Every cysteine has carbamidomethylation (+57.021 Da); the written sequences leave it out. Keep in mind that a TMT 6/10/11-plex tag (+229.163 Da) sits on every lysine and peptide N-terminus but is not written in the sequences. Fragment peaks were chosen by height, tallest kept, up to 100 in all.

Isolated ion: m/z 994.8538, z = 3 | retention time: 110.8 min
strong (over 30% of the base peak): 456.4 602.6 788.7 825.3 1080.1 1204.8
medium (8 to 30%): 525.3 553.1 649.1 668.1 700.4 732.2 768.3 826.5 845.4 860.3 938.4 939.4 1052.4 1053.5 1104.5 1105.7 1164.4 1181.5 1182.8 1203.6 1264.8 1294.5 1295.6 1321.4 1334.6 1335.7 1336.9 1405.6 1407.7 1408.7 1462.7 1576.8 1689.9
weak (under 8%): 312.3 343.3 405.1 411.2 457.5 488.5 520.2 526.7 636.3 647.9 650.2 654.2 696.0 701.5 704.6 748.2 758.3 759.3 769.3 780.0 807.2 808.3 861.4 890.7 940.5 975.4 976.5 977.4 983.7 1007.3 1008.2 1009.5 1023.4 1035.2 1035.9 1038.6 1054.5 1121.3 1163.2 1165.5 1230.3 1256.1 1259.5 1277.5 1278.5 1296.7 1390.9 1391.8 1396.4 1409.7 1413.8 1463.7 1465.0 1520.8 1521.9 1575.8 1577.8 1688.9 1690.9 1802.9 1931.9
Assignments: y2 at 312.3 | y3 at 411.2 | y5 at 654.2 | y6 at 768.3 | y7 at 825.3 | y8 at 938.4 | y9 at 1052.4 | y9^2 at 526.7 | y10 at 1181.5 | y11 at 1294.5 | y11^2 at 647.9 | y12 at 1407.7 | y13 at 1520.8 | b1 at 343.3 | b2 at 456.4 | b4 at 700.4 | b5 at 860.3 | b6 at 975.4 | b7 at 1104.5 | b8 at 1203.6 | b8^2 at 602.6 | b9 at 1334.6 | b10 at 1462.7 | b11 at 1575.8 | b11^2 at 788.7 | b12 at 1688.9 | b12^2 at 845.4 | y5-18 at 636.3 | y7-18 at 807.2 | y7-17 at 808.3 | y10-17 at 1164.4 | a3 or y4 at 525.3 | b2 isotope at 457.5 | b4 isotope at 701.5 | y6 isotope at 769.3 | b5 isotope at 861.4 | y8 isotope at 939.4 | b6 isotope at 976.5 | y9 isotope at 1053.5 | y10-17 isotope at 1165.5 | b9 isotope at 1335.7 | y12 isotope at 1408.7 | b10 isotope at 1463.7
Putative IDs:
1. IIPFCDEVMQLLLENLGNENVHR, probability 99%
Modifications: only the fixed ones
Formula: C128[13C]4H213N34[15N]O39S2
Monoisotopic mass: 2981.5306 Da
Mass error: +3.0 ppm
Share of listed intensity explained: 57%
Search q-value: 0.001
Source protein: Importin subunit beta-1 (KPNB1, Q14974)
Organism: Homo sapiens
Specificity: one end was not made by the enzyme

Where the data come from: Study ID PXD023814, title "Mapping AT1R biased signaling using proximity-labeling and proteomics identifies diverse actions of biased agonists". The analysed material came from Homo sapiens. Sample details: material: cells (streptavidin-enriched proximity-labeled proteins); genotype: doxycycline-inducible AT1R-APEX overexpression; extract: biotin-streptavidin enrichment; method: TMT multiplexed labeling, Orbitrap. Proteins were cut into peptides with trypsin. The method of fragmentation was CID. Fragment tolerance: 0.5 m/z.